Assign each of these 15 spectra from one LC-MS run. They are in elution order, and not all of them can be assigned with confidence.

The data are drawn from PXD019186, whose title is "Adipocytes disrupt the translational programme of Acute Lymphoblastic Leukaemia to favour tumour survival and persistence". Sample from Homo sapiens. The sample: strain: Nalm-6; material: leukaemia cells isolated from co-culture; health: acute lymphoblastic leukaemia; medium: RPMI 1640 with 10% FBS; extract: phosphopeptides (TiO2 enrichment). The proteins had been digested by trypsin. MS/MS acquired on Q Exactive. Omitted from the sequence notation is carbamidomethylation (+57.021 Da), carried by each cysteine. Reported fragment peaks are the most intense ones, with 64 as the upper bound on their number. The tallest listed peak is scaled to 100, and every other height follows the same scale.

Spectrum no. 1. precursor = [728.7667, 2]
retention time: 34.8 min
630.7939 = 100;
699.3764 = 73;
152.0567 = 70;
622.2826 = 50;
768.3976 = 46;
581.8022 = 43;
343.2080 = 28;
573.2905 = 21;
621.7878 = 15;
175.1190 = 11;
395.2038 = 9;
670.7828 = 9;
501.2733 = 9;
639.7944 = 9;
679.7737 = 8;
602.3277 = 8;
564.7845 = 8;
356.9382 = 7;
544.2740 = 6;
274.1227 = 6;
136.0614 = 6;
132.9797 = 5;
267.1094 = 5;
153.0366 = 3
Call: S[Phospho]QS[Phospho]KS[Phospho]PTGTPAR - 95%
PTMs: phosphorylation on S1, phosphorylation on S3 and phosphorylation on S5; Elemental formula: C49H88N17O28P3; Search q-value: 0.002
Peak identities: 175.12 -> y1 +R | 343.21 -> y3 +PA | 501.27 -> y5 +GT | 602.33 -> y6 +T | 699.38 -> y7 +P | 768.40 -> y8-H3PO4 | 679.77 -> prec-H3PO4 2+

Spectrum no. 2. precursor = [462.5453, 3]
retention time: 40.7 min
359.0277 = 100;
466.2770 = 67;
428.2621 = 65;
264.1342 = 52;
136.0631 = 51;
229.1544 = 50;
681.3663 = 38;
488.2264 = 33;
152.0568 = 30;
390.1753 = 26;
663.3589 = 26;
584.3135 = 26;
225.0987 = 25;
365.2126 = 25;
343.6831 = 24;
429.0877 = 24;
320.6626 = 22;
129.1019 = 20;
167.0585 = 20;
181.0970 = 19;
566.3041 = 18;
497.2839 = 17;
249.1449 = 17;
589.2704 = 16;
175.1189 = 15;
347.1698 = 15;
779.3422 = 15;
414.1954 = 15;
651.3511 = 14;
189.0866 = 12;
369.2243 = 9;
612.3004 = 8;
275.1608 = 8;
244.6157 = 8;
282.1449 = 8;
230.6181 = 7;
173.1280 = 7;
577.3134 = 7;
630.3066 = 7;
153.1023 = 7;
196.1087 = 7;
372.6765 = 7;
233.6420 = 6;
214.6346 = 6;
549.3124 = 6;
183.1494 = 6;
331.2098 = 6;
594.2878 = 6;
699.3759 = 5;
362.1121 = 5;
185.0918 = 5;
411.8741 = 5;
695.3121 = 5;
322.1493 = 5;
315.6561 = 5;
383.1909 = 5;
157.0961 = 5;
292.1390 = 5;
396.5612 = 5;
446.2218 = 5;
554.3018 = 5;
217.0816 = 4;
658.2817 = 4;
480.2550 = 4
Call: HSPPSTPSS[Phospho]PGVR - 98%
PTMs: phosphorylation on S9; Elemental formula: C55H89N18O22P; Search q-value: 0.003
Peak identities: 175.12 -> y1 +R | 331.21 -> y3 +GV | 428.26 -> y4 +P | 214.63 -> y4 2+ | 779.34 -> y7 +PSS[Phospho] | 390.18 -> y7 2+ | 225.10 -> b2 +HS | 322.15 -> b3 +P | 497.28 -> y5-H3PO4 | 249.14 -> y5-H3PO4 2+ | 584.31 -> y6-H3PO4 | 681.37 -> y7-H3PO4 | 488.23 -> b5-H2O | 244.62 -> b5-H2O 2+ | 589.27 -> b6-H2O | 264.13 -> int. SPP-H2O | 282.14 -> int. SPP | 383.19 -> int. PPST

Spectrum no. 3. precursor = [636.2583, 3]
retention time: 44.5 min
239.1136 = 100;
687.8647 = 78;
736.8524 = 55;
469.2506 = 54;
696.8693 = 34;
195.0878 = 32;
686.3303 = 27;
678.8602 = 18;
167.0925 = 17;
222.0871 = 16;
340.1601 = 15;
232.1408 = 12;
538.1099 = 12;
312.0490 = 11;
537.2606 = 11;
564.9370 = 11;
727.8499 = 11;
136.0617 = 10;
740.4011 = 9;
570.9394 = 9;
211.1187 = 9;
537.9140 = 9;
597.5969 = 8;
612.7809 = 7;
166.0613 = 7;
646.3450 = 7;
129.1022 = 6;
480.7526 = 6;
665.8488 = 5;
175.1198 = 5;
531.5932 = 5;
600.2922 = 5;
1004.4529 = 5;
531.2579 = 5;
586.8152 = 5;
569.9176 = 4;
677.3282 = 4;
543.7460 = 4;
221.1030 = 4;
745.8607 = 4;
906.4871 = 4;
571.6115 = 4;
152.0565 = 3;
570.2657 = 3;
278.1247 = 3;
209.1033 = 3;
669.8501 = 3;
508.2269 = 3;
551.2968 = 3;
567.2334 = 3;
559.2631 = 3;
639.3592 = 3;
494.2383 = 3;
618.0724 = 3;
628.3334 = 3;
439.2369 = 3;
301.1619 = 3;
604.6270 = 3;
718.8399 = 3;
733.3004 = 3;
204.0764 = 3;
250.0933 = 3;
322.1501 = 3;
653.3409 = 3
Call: THTT[Phospho]ALAGRS[Phospho]PSPAS[Phospho]GR - 50%; THTT[Phospho]ALAGRSPS[Phospho]PAS[Phospho]GR - 15%; THTTALAGRS[Phospho]PS[Phospho]PAS[Phospho]GR - 15%; THT[Phospho]TALAGRS[Phospho]PSPAS[Phospho]GR - 10%
Same sequence; the site is what is uncertain.
Peak identities (top candidate): 175.12 -> y1 +R | 232.14 -> y2 +G | 567.23 -> y5 +PAS[Phospho] | 239.11 -> b2 +TH | 340.16 -> b3 +T | 301.16 -> y3-H3PO4 | 469.25 -> y5-H3PO4 | 653.34 -> y7-H3PO4 | 733.30 -> y7-H2O | 221.10 -> b2-H2O | 322.15 -> b3-H2O | 494.24 -> b5-H3PO4 | 211.12 -> a2

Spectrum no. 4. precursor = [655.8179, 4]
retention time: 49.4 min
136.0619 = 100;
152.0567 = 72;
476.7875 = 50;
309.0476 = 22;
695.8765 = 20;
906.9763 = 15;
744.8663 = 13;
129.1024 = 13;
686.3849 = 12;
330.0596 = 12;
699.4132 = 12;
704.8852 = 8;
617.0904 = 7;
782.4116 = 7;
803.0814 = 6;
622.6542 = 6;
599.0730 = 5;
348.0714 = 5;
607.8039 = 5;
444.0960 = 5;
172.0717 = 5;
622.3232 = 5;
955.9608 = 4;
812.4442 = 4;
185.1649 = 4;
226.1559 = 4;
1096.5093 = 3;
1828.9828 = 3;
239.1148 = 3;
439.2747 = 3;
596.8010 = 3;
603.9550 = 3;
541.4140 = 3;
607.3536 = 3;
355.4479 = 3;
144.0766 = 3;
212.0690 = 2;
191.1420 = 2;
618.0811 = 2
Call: NGGELTHPTHSPGQSS[Phospho]PRPVISQR via the M+1 peak - 55%
Peak identities: 699.41 -> y6 | 476.79 -> y8 2+ +PR | 744.87 -> y13 2+ | 955.96 -> y17 2+ | 172.07 -> b2 +NG | 695.88 -> y13-H3PO4 2+ | 906.98 -> y17-H3PO4 2+ | 212.07 -> b3-NH3 | 144.08 -> a2

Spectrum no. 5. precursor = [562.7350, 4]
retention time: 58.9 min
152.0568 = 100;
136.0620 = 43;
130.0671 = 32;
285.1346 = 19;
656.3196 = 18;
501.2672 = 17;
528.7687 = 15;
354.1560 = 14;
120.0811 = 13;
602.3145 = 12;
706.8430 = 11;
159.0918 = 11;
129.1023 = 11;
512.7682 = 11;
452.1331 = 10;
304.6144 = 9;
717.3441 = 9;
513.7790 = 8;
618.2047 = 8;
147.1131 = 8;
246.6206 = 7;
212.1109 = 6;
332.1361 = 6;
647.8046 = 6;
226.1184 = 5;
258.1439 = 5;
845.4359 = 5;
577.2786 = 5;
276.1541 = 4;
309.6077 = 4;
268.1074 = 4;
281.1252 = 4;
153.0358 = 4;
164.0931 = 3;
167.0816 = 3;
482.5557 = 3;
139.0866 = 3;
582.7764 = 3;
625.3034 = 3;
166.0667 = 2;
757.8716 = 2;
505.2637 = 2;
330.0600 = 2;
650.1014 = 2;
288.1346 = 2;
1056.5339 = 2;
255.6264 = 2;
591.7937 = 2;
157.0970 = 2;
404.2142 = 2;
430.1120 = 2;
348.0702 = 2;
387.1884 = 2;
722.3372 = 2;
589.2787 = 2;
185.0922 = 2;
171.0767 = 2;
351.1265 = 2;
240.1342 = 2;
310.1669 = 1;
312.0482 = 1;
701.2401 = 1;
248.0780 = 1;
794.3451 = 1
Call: FHS[Phospho]PSTTWS[Phospho]PNKDTPQEK via the M+1 peak - 95%
PTMs: phosphorylation on S3 and phosphorylation on S9; Elemental formula: C92H137N25O37P2
Peak identities: 147.11 -> y1 +K | 276.15 -> y2 +E | 404.21 -> y3 +Q | 501.27 -> y4 +P | 602.31 -> y5 +T | 717.34 -> y6 +D | 845.44 -> y7 +K | 1056.53 -> y9 +PN | 528.77 -> y9 2+ | 285.13 -> b2 +FH | 452.13 -> b3 +S[Phospho] | 129.10 -> y1-H2O | 258.14 -> y2-H2O | 130.07 -> y2-NH3 2+ | 387.19 -> y3-NH3 | 656.32 -> y11-H3PO4 2+ | 706.84 -> y12-H3PO4 2+ | 354.16 -> b3-H3PO4 | 618.20 -> b5-H2O | 309.61 -> b5-H2O 2+ | 157.10 -> int. PS-CO | 167.08 -> int. PS-H2O | 185.09 -> int. PS | 226.12 -> int. PQ | 288.13 -> int. TW | 120.08 -> imm(F) | 159.09 -> imm(W)

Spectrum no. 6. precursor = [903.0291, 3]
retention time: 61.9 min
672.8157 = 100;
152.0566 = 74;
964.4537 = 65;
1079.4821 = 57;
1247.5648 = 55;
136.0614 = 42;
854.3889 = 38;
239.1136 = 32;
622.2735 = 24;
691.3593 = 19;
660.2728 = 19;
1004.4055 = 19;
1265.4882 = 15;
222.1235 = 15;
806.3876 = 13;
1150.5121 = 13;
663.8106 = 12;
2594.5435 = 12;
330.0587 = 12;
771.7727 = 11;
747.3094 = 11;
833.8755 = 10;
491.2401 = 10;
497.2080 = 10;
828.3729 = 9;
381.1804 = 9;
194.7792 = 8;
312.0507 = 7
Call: SGTNHYST[Phospho]SSCTPPAN[Deamidated]GTDSIMANR - 90%
PTMs: phosphorylation on T8 and deamidation on N16; Elemental formula: C104H164N33O46PS2
Peak identities: 491.24 -> y4 | 691.36 -> y6 +SI | 806.39 -> y7 +D | 964.45 -> y9 +GT | 1079.48 -> y10 +N[Deamidated] | 1150.51 -> y11 +A | 1247.56 -> y12 +P | 672.82 -> y13 2+ +P | 497.21 -> b5 | 660.27 -> b6 +Y | 747.31 -> b7 +S | 663.81 -> y13-H2O 2+ | 1004.41 -> b10-H3PO4 | 1265.49 -> b12-H3PO4 | 381.18 -> int. PPAN[Deamidated]

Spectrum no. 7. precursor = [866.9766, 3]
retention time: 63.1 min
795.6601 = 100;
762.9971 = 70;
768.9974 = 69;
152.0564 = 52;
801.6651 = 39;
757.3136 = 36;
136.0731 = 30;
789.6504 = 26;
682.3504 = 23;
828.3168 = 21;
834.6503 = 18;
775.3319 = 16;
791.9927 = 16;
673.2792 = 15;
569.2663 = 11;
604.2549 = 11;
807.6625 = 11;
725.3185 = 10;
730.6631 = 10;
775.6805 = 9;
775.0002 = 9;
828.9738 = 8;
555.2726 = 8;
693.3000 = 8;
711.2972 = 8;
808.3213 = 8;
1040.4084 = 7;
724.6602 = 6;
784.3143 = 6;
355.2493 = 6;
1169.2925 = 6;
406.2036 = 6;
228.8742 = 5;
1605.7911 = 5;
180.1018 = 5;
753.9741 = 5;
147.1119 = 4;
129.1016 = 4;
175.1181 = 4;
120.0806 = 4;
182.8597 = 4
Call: DGYGGSRDS[Phospho]YSS[Phospho]S[Phospho]RSDLYSSGR - 35%; DGYGGSRDS[Phospho]Y[Phospho]SSSRS[Phospho]DLYSSGR - 10%; DGYGGSRDS[Phospho]YS[Phospho]SS[Phospho]RSDLYSSGR - 10%; DGYGGSRDS[Phospho]YSSS[Phospho]RS[Phospho]DLYSSGR - 5%
Same sequence; the site is what is uncertain.
Peak identities (top candidate): 175.12 -> y1 +R | 406.20 -> y4 +SSG | 569.27 -> y5 +Y | 682.35 -> y6 +L | 604.25 -> y10 2+ | 693.30 -> b7 | 808.32 -> b8 +D | 555.27 -> y10-H3PO4 2+ | 1040.41 -> b10-H3PO4 | 136.07 -> imm(Y)

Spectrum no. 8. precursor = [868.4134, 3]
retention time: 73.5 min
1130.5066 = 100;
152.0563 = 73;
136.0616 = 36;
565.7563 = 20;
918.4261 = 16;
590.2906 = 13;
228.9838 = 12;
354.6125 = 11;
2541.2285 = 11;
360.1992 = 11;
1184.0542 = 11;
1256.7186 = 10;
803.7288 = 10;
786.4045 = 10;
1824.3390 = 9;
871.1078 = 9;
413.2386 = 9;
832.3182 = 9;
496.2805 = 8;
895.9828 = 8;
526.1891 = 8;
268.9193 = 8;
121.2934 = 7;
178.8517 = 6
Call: no reliable match

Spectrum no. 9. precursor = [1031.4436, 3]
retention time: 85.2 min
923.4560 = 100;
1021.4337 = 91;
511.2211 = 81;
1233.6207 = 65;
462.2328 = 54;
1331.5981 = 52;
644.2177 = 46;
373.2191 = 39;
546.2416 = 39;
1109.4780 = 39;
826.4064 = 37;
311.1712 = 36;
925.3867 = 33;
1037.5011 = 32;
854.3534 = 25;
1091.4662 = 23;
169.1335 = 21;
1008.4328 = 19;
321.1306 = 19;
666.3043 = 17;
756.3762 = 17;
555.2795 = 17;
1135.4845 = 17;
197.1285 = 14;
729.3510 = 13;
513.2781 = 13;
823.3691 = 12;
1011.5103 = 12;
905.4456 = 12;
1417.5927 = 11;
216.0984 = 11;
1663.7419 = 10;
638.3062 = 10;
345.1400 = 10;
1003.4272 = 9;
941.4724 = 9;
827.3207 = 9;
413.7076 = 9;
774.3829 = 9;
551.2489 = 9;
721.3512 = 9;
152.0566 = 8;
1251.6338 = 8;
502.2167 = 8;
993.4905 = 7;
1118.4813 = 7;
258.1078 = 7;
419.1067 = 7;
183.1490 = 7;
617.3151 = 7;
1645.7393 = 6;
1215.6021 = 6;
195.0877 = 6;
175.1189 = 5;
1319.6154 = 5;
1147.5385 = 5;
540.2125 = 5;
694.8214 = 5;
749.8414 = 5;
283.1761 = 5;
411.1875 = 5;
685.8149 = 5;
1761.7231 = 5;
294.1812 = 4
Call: HGGS[Phospho]PQPLATT[Phospho]PLSQEPVNPPSEAS[Phospho]PTR - 60%; HGGS[Phospho]PQPLAT[Phospho]TPLSQEPVNPPSEAS[Phospho]PTR - 30%
Same sequence; the site is what is uncertain.
Peak identities (top candidate): 175.12 -> y1 +R | 373.22 -> y3 +PT | 540.21 -> y4 +S[Phospho] | 1021.43 -> y9 | 511.22 -> y9 2+ | 1135.48 -> y10 +N | 1331.60 -> y12 +PV | 666.30 -> y12 2+ | 195.09 -> b2 +HG | 419.11 -> b4 +GS[Phospho] | 644.22 -> b6 +PQ | 854.35 -> b8 +PL | 925.39 -> b9 +A | 1417.59 -> b13 | 1761.72 -> b16 +SQE | 513.28 -> y5-H3PO4 | 729.35 -> y7-H3PO4 | 826.41 -> y8-H3PO4 | 413.71 -> y8-H3PO4 2+ | 923.46 -> y9-H3PO4 | 1003.43 -> y9-H2O | 462.23 -> y9-H3PO4 2+ | 502.22 -> y9-H2O 2+ | 1037.50 -> y10-H3PO4 | 1233.62 -> y12-H3PO4 | 617.32 -> y12-H3PO4 2+ | 321.13 -> b4-H3PO4 | 546.24 -> b6-H3PO4 | 756.38 -> b8-H3PO4 | 1008.43 -> b10-H2O | 1109.48 -> b11-H3PO4 | 1319.62 -> b13-H3PO4 | 1663.74 -> b16-H3PO4 | 169.13 -> int. PV-CO | 197.13 -> int. PV | 216.10 -> int. SQ | 258.11 -> int. QE | 311.17 -> int. PVN | 345.14 -> int. SQE | 411.19 -> int. PPSE | 555.28 -> int. PLSQE

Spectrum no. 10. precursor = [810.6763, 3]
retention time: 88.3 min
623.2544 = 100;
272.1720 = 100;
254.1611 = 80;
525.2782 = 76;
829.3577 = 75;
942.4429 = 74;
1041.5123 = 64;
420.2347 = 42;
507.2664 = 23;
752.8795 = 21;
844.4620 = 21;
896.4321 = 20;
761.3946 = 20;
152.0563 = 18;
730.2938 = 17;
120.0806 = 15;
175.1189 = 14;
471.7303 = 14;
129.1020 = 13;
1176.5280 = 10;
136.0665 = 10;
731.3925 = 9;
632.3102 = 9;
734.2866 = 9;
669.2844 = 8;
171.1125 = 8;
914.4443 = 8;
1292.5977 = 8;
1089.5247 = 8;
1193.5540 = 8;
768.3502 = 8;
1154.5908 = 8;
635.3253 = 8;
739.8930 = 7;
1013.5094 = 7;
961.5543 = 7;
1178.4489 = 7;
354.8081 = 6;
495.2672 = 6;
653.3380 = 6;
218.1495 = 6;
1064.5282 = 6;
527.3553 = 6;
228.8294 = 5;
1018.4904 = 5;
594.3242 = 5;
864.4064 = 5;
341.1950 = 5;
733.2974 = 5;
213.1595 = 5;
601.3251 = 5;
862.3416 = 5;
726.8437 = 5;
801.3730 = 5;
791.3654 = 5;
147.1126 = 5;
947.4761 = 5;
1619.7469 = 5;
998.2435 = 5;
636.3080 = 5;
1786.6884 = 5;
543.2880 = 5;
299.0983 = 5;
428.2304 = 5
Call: RPPS[Phospho]PDVIVLS[Phospho]DNEQPSS[Phospho]PR - 95%
PTMs: phosphorylation on S4, phosphorylation on S11 and phosphorylation on S18; Elemental formula: C93H155N28O42P3
Peak identities: 175.12 -> y1 +R | 272.17 -> y2 +P | 623.25 -> y5 +PSS[Phospho] | 254.16 -> b2 +RP | 730.29 -> b6 | 829.36 -> b7 +V | 942.44 -> b8 +I | 471.73 -> b8 2+ | 1041.51 -> b9 +V | 1154.59 -> b10 +L | 341.20 -> y3-H3PO4 | 525.28 -> y5-H3PO4 | 653.34 -> y6-H3PO4 | 733.30 -> y6-H2O | 734.29 -> y6-NH3 | 862.34 -> y7-H2O | 1178.45 -> y10-H3PO4 | 420.23 -> b4-H3PO4 | 632.31 -> b6-H3PO4 | 844.46 -> b8-H3PO4 | 726.84 -> b13-H3PO4 2+ | 791.37 -> b14-H3PO4 2+ | 914.44 -> a8 | 213.16 -> int. VI

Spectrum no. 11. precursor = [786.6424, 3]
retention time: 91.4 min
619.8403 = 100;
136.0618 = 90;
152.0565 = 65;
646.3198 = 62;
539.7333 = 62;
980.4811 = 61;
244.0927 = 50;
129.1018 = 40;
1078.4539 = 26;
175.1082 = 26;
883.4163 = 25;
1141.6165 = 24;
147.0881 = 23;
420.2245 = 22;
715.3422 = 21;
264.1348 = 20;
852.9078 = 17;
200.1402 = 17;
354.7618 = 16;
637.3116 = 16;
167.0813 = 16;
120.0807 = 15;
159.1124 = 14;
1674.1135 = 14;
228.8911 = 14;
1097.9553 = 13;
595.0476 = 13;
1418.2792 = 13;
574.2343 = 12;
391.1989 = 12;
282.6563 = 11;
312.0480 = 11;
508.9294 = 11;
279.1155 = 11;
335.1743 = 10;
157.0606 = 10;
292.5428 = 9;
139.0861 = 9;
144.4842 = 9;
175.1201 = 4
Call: SS[Phospho]SVS[Phospho]PSSWKSPPAS[Phospho]PESWK - 15%; SSSVS[Phospho]PSSWKS[Phospho]PPAS[Phospho]PESWK - 10%; S[Phospho]SSVS[Phospho]PSSWKSPPAS[Phospho]PESWK - 10%; SS[Phospho]SVSPSSWKS[Phospho]PPAS[Phospho]PESWK - 10%
Same sequence; the site is what is uncertain.
Peak identities (top candidate): 420.22 -> y3 +SWK | 646.32 -> y5 +PE | 1078.45 -> y9 | 539.73 -> y9 2+ | 129.10 -> y1-H2O | 715.34 -> y6-H3PO4 | 883.42 -> y8-H3PO4 | 980.48 -> y9-H3PO4 | 574.23 -> y10-H2O 2+ | 157.06 -> b2-H3PO4 | 244.09 -> b3-H3PO4

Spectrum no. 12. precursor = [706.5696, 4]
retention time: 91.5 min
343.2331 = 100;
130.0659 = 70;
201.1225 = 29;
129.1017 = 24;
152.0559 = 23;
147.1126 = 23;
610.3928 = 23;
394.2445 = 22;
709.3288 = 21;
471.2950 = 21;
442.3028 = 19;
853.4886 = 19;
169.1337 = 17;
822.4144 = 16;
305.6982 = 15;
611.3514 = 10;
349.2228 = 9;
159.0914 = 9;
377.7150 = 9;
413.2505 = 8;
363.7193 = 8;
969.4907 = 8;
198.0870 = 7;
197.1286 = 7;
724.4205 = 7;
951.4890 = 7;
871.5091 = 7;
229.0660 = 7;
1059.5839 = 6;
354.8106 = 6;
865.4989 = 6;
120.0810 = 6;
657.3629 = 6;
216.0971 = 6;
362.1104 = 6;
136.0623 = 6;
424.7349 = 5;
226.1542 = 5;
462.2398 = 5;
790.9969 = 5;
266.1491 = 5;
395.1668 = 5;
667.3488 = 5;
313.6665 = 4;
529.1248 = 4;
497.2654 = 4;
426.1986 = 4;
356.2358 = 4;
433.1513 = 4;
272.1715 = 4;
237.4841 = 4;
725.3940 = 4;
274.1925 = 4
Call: KPPAPPS[Phospho]PVQSQS[Phospho]PSTNWS[Phospho]PAVPVK - 45%; KPPAPPS[Phospho]PVQSQSPS[Phospho]TNWS[Phospho]PAVPVK - 10%; KPPAPPS[Phospho]PVQS[Phospho]QSPSTNWS[Phospho]PAVPVK - 10%
Same sequence; the site is what is uncertain.
Peak identities (top candidate): 147.11 -> y1 +K | 343.23 -> y3 +PV | 442.30 -> y4 +V | 610.39 -> y6 +PA | 305.70 -> y6 2+ | 226.15 -> b2 +KP | 394.24 -> b4 +PA | 129.10 -> y1-H2O | 865.50 -> y8-H3PO4 | 657.36 -> b7-H3PO4 | 377.72 -> b8-H3PO4 2+ | 853.49 -> b9-H3PO4 | 266.15 -> int. PPA | 362.11 -> int. PPS[Phospho] | 159.09 -> imm(W)

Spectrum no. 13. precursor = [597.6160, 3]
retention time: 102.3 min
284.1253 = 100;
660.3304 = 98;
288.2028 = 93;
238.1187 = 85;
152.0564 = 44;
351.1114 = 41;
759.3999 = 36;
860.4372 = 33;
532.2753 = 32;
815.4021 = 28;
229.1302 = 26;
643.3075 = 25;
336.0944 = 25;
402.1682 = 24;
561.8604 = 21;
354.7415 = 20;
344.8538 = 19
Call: S[Phospho]PAPADIAQTVQEDLR - 90%
PTMs: phosphorylation on S1; Elemental formula: C72H120N21O30P; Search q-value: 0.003
Peak identities: 288.20 -> y2 +LR | 532.28 -> y4 +ED | 660.33 -> y5 +Q | 759.40 -> y6 +V | 860.44 -> y7 +T | 336.09 -> b3 +S[Phospho]PA | 643.31 -> y5-NH3 | 238.12 -> b3-H3PO4 | 284.13 -> int. PAD

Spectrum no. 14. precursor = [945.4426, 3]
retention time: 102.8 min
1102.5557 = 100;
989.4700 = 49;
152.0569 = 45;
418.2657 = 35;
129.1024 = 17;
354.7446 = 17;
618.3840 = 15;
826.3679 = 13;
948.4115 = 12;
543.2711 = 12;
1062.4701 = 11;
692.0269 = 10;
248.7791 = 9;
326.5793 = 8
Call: LKEEDMAMNAQQDNILY[Phospho]QTVTGLK via the M+1 peak - 85%
PTMs: phosphorylation on Y17; Elemental formula: C117H194N31O44PS2; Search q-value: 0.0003
Peak identities: 418.27 -> y4 | 618.38 -> y6 +TV | 989.47 -> y8 +Y[Phospho]Q | 1102.56 -> y9 +L | 948.41 -> b8 | 1062.47 -> b9 +N | 129.10 -> y1-H2O | 543.27 -> y9-NH3 2+

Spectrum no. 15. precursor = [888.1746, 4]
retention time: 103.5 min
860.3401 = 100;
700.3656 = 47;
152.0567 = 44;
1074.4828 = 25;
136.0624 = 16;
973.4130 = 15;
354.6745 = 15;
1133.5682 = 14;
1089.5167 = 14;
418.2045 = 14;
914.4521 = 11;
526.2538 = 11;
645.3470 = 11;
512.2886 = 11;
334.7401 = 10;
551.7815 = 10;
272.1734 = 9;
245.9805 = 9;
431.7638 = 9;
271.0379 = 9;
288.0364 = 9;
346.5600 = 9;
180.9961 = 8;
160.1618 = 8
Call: KINSS[Phospho]PNVNTTASGVEDLNIIQVTIPDDDNER via the M+1 peak - 35%; KINS[Phospho]SPNVNTTASGVEDLNIIQVTIPDDDNER via the M+1 peak - 10%; KINSSPNVNTTAS[Phospho]GVEDLNIIQVTIPDDDNER via the M+1 peak - 5%
Same sequence; the site is what is uncertain.
Peak identities (top candidate): 418.20 -> y3 +NER | 860.34 -> y7 | 973.41 -> y8 +I | 1074.48 -> y9 +T | 512.29 -> b5-H3PO4